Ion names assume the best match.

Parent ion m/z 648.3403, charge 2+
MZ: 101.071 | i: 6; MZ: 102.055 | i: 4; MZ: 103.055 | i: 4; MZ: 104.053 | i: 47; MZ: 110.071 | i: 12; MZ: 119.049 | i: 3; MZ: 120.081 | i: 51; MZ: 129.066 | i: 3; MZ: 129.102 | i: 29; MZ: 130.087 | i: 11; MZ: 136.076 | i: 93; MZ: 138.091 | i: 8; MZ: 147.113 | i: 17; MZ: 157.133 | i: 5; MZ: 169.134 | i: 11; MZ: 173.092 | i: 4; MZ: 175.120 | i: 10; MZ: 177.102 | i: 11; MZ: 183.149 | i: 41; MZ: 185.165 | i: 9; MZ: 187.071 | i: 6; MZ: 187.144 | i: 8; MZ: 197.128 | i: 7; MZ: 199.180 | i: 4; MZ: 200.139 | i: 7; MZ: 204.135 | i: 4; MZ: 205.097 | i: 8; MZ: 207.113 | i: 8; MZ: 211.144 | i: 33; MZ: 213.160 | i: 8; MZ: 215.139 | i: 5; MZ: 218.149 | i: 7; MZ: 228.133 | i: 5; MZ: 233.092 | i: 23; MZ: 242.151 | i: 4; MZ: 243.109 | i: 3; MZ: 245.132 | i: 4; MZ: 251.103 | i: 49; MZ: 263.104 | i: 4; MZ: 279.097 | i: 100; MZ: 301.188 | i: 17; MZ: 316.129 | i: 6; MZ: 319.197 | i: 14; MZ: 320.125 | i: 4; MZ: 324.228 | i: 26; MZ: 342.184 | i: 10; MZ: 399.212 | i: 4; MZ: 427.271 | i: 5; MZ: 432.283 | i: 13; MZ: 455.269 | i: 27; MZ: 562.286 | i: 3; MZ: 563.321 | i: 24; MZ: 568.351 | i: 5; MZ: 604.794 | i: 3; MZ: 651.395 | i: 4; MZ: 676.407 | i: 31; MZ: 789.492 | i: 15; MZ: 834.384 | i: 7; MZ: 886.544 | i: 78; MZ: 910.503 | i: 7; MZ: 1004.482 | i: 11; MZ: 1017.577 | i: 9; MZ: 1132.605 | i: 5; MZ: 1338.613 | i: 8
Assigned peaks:
immonium M: 104.053
y1-H2O: 129.102
y1-NH3: 130.087
immonium Y: 136.076
y1: 147.113
internal-TA: 173.092
internal-PI-CO: 183.149
internal-LT-CO: 187.144
internal-LT-H2O: 197.128
y2-H2O: 200.139
internal-PI: 211.144
internal-LT: 215.139
y2: 218.149
internal-IM: 245.132
a2: 251.103
b2: 279.097
y3-H2O: 301.188
y3: 319.197
internal-PII: 324.228
internal-MPI: 342.184
y4: 432.283
internal-MPII: 455.269
y5: 563.321
internal-PIIML: 568.351
y6: 676.407
y7: 789.492
y8: 886.544
y9: 1017.577
y10: 1132.605
Plausible peptides:
1. YDMPIIMLTAK	99%
PTMs: none; Formula: C59H98N12O16S2; Calculated mass: 1294.6665 Da; Matched intensity: 72%; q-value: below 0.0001; Source protein: Transcriptional regulatory protein WalR (walR, P37478); Neutral mass: 1294.666 Da; Stretches of unproven order: none

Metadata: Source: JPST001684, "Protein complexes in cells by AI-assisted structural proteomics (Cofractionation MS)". organism=Bacillus subtilis subsp. subtilis str. 168. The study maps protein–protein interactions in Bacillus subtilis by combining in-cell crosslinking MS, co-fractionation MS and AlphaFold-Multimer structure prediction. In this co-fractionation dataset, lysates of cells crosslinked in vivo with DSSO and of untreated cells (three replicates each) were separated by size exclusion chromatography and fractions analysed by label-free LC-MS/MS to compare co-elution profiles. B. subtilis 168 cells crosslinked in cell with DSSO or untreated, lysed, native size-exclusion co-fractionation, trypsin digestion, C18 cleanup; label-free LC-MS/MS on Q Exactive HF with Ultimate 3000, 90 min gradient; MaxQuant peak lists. Experimental condition: strain: 168. The digesting enzyme was trypsin.